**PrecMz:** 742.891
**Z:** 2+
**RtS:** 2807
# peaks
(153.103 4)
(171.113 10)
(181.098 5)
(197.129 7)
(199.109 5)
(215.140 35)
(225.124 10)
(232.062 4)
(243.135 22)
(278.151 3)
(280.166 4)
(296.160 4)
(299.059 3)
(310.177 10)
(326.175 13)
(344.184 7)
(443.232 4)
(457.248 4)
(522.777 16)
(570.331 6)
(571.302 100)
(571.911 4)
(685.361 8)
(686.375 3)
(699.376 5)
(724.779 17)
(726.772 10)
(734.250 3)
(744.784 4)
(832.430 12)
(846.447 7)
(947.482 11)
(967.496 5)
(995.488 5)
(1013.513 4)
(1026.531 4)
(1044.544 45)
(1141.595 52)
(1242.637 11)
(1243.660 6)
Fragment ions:
310.18  y2 +YK
457.25  y3 +F
570.33  y4 +L
699.38  y5 +E
846.45  y6 +F
947.48  y7 +T
1044.54  y8 +P
522.78  y8++
1141.60  y9 +P
571.30  y9++
1242.64  y10 +T
243.14  b2 +EL
344.18  b3 +T
1026.53  y8-H2O
225.12  b2-H2O
326.18  b3-H2O
215.14  a2
171.11  int. TP-CO
181.10  int. TP-H2O
199.11  int. TP
278.15  int. TPP-H2O
296.16  int. TPP
443.23  int. PPTF
685.36  int. PPTFEL
Call: ELTPPTFELFYK
Chance of being right: 99%
Also possible: n/a
Mods: none; Intensity explained: 81%; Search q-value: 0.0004; Measured neutral mass: 1483.767 Da; Residues whose order the peaks leave open: E1-L2, Y11-K12

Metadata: Protein digestion was performed with trypsin. MS instrument: Q Exactive HF | fragmentation: HCD.